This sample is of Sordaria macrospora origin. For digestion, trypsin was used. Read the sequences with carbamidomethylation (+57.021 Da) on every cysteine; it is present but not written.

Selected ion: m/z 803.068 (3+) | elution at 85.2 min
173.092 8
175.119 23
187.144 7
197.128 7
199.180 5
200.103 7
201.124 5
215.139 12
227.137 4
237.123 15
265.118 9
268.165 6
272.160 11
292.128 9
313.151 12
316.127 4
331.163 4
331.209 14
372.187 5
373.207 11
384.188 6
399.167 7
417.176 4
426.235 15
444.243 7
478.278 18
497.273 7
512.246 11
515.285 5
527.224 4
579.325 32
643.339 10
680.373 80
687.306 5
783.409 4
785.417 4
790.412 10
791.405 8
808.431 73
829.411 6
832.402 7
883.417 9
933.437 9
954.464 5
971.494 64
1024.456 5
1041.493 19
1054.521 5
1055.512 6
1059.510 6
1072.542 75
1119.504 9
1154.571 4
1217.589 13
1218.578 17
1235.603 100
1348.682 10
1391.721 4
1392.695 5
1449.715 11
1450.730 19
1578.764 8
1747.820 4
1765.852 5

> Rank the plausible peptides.
SAITAAQWETIYTYQTTFGVR
Posterior probability: 99%
Alternative assignments: none found

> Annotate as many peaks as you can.
int. TA (173.092), y1 (175.119), int. IT-CO (187.144), int. IT-H2O (197.128), int. AQ (200.103), int. IT (215.139), int. YT-CO (237.123), int. YT (265.118), b3 (272.160), int. YQ (292.128), int. QTT-H2O (313.151), int. WE (316.127), int. QTT (331.163), y3 (331.209), int. TAAQ (372.187), b4 (373.207), int. WET-H2O (399.167), int. WET (417.176), b5-H2O (426.235), b5 (444.243), y4 (478.278), b6-H2O (497.273), b6 (515.285), y5 (579.325), b7 (643.339), y6 (680.373), y7-NH3 (791.405), y7 (808.431), y8-NH3 (954.464), y8 (971.494), b10-H2O (1041.493), y9-H2O (1054.521), y9-NH3 (1055.512), b10 (1059.510), y9 (1072.542), y10-H2O (1217.589), y10-NH3 (1218.578), y10 (1235.603), y11 (1348.682), y14-NH3 (1747.820)

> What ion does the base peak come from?
Ion y10 is the peak at m/z 1235.603: the last 10 residues (YTYQTTFGVR), charge 1+.

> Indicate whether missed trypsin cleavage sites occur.
Zero.

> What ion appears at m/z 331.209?
The signal at m/z 331.209 is annotated y3: the last 3 residues (GVR), charge 1+.